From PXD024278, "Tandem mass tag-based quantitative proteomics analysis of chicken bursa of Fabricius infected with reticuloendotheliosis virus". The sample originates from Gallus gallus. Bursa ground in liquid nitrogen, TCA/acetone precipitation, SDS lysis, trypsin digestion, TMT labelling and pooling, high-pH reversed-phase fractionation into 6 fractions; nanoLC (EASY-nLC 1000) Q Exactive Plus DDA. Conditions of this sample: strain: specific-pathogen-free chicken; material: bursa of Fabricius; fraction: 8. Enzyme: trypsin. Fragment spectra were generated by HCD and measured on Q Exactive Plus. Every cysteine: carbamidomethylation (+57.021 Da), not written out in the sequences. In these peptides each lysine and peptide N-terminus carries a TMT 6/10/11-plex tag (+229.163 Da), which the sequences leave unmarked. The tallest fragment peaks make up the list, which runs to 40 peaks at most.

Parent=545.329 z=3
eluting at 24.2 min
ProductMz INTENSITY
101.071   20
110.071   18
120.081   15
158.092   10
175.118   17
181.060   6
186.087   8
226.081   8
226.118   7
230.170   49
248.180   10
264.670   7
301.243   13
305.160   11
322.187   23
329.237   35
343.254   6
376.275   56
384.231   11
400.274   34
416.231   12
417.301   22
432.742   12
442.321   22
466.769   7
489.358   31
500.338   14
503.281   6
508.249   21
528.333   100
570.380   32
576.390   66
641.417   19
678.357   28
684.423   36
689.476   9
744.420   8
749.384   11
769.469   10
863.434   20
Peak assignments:
* 101.07 = Imm-Q
* 230.17 = tag ion
* 301.24 = a1
* 329.24 = b1
* 376.28 = y1
* 442.32 = b2
* 489.36 = y2
* 570.38 = b3
* 576.39 = y3
* 684.42 = b4
* 689.48 = y4
Call: VLQNM[Oxidation]NLSLK
Est. probability: 99%
Alternatives: none
Elemental formula: C66[13C]8H130N16[15N]2O20S
Cleavages seen: 8 of 9
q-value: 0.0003
Protein's organism: Gallus gallus
Precursor neutral mass: 1632.965 Da